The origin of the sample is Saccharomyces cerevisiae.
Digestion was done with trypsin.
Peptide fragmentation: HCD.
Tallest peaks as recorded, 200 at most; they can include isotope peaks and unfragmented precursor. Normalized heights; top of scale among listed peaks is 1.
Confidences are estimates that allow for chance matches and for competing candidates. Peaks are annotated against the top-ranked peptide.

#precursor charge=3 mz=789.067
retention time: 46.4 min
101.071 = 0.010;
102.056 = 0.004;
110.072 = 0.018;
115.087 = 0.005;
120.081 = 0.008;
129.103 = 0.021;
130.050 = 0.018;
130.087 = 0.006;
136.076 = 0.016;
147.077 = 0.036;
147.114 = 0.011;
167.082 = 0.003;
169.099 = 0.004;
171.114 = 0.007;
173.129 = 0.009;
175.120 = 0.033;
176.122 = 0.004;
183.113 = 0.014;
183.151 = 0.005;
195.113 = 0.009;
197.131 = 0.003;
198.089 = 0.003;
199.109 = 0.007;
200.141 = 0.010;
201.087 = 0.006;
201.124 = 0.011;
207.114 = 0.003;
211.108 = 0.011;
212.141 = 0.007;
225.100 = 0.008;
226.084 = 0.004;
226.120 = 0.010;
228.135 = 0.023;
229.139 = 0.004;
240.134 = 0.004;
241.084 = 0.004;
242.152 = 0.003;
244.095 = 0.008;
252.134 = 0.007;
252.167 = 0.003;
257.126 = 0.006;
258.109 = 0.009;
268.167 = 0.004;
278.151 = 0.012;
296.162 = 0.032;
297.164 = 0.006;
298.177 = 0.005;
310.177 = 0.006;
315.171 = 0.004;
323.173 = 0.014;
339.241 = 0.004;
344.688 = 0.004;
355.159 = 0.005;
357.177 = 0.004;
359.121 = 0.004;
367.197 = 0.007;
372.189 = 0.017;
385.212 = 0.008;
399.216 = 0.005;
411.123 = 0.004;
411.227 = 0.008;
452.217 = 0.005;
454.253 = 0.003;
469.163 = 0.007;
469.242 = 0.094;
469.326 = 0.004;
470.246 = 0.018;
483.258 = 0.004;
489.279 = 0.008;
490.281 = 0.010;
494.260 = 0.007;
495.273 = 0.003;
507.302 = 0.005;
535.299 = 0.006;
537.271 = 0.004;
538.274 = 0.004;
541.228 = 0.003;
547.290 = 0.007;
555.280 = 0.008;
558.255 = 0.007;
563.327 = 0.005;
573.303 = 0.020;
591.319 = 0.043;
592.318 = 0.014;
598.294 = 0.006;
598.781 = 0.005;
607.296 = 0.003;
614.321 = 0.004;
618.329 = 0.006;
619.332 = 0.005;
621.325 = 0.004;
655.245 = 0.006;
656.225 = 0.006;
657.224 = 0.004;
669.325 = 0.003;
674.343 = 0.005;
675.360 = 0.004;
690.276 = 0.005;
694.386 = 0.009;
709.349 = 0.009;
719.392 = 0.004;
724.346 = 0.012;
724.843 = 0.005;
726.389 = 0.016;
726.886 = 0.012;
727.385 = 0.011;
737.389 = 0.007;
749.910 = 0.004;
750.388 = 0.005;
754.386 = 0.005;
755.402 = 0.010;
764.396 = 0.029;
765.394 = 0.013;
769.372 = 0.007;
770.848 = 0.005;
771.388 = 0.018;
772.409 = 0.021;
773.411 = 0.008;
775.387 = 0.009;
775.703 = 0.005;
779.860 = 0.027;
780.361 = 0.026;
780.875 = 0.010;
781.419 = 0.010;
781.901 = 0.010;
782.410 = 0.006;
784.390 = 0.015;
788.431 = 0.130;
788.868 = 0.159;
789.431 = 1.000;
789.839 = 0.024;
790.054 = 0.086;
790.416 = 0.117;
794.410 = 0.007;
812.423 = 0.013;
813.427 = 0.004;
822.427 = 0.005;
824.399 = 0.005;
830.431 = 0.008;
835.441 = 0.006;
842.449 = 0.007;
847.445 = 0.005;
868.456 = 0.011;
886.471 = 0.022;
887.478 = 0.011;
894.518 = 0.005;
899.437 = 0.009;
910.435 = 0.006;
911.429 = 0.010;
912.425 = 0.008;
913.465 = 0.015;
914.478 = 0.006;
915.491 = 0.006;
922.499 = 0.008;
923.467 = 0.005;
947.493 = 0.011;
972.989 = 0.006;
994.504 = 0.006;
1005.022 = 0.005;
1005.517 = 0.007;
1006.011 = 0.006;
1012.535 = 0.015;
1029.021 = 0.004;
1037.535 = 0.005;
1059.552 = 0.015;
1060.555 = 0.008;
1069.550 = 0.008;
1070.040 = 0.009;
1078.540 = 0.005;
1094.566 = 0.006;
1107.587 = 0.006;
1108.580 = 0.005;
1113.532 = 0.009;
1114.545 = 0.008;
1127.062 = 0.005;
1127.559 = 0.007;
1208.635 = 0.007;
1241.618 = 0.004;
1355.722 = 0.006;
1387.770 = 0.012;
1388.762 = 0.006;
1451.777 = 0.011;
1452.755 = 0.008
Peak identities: imm. Q at 101.071; imm. E at 102.056; y1-H2O at 129.103; y1-NH3 at 130.087; imm. Y at 136.076; y2-NH3++ at 147.077; y1 at 147.114; a2 at 200.141; b2-NH3 at 211.108; b2 at 228.135; b2 13C at 229.139; y2 at 310.177; b3 at 357.177; y3 at 411.227; y4-NH3 at 541.228; y4 at 558.255; b11-NH3++ at 618.329; y10++ at 621.325; y12-CH4SO++ at 694.386; y12++ at 726.389; y12++ 13C at 726.886; y12++ 13C2 at 727.385; y13-H2O++ at 781.419; b14-H2O++ at 781.901; b14-H2O++ 13C at 782.410; y7-CH4SO at 835.441; y7 at 899.437; y16++ at 947.493; y17++ at 1005.022; y17++ 13C at 1005.517; y17++ 13C2 at 1006.011; y18-CH4SO++ at 1037.535; y18++ at 1069.550; y9 at 1113.532; y9 13C at 1114.545; y10 at 1241.618; y12-CH4SO at 1387.770; y12-CH4SO 13C at 1388.762; y12 at 1451.777
Best match: LNEDNSLQPLKDVNNIM(+15.99)TYK, probability 99%
Modifications: oxidation on M17
Molecular formula: C101H165N27O36S
Intensity explained: 12%
Neutral mass: 2364.179 Da
Probable co-eluting peptide: VTPSLSSTPAAPPTPPTPPTPPQQ (3+), giving b2 at 201.124; b3 at 298.177; y3 at 372.189; b4 at 385.212; y4 at 469.242; y7 at 764.396; b8 at 773.411; b11 at 1012.535; y10 at 1059.552